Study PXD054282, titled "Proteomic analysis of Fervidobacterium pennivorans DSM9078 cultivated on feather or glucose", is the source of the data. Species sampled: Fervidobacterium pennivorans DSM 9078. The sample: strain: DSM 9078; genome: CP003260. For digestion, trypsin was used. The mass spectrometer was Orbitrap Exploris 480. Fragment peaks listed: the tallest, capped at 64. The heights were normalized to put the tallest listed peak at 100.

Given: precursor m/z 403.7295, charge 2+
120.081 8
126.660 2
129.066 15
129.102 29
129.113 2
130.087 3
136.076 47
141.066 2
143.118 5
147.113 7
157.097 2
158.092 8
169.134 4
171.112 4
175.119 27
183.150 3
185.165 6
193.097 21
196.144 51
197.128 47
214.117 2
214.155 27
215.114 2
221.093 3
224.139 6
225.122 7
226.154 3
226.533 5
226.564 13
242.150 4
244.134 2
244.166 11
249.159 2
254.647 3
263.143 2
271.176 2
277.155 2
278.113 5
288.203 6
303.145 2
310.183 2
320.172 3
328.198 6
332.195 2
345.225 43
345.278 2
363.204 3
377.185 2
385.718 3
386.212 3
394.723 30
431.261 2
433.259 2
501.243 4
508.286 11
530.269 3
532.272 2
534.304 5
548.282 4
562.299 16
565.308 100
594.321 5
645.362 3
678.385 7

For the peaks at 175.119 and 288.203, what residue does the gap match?
The distance between the peaks is 113.084, which fits the residue mass of leucine or isoleucine (L/I), 113.084.

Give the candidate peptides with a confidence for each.
1. QIGYGIR	almost certain, 99%

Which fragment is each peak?
imm. R = 129.11; imm. Y = 136.08; internal-IG-CO = 143.12; y1-NH3 = 158.09; internal-IG = 171.11; y1 = 175.12; internal-GY-CO = 193.10; a2 = 214.16; internal-GY = 221.09; b2-H2O = 224.14; b2-NH3 = 225.12; b2 = 242.15; y4 2+ = 254.65; a3 = 271.18; internal-GYG = 278.11; y2 = 288.20; y3-NH3 = 328.20; y3 = 345.23; prec-H2O 2+ = 394.72; b5-H2O = 501.24; y4 = 508.29; y5-NH3 = 548.28; y5 = 565.31; y6 = 678.39

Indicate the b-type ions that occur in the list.
b2.